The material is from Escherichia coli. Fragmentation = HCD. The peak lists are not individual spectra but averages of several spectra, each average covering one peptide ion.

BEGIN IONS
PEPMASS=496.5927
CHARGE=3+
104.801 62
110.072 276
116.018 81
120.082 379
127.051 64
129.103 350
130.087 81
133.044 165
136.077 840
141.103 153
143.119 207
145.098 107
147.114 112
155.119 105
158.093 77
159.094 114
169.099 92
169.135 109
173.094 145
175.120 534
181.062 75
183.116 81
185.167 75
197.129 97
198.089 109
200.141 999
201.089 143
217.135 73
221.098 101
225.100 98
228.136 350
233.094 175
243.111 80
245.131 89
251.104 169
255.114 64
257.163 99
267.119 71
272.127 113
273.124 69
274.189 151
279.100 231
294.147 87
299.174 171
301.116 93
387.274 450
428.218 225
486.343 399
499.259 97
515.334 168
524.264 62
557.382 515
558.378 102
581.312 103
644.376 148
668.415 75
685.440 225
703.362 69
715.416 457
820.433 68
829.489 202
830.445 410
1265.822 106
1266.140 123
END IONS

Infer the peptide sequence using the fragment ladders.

The neutral mass calculated from the precursor m/z 496.5927 and charge 3+ is 1486.756 Da.

y ions, from the C-terminus, starting at water plus a proton (19.018):
y1 175.120: +156.102 = R
y2 274.189: +99.069 = V
y3 387.274: +113.085 = L/I
y4 486.343: +99.069 = V
y5 557.382: +71.039 = A
y6 685.440: +128.058 = Q
y ion 829.489: +144.049 = a gap (could be G + S, in either order)
Going from the last y ion to the whole peptide (MH+): 658.27 = a stretch that the mass alone does not identify

b series, N-terminal residue first, counted from a proton (1.007):
b2 228.136: +227.129 = a gap (could be A + R, or L/I + N, or Q + V, in either order)
b3 299.174: +71.038 = A
b4 428.218: +129.044 = E
b5 499.259: +71.041 = A

Joining the ladders at b 499.259 and y 829.489: 160.02 = a gap (could be C + G, in either order)

What the steps support is [227.129]AEA[160.02][144.049]QAVLVR; they leave the rest open. L = Leu or Ile.

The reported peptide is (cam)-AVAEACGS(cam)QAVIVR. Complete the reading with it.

The gap of 227.129 is (cam)-AV, calculated 227.127.
The gap of 160.02 is CG, calculated 160.031.
The gap of 144.049 is S(cam), calculated 144.053.
Whole peptide: calculated 1486.756 Da, measured 1486.756.

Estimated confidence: 99%
Ions assigned: a2 = 200.141, y1 = 175.120, y5 = 557.382, y3 = 387.274, y4 = 486.343, b2 = 228.136, y6 = 685.440, b4 = 428.218, y7 = 829.489, b3 = 299.174, y2 = 274.189, int AEA = 272.127, y5+i = 558.378, y2-NH3 = 257.163, b5 = 499.259, y1-NH3 = 158.093, y6-NH3 = 668.415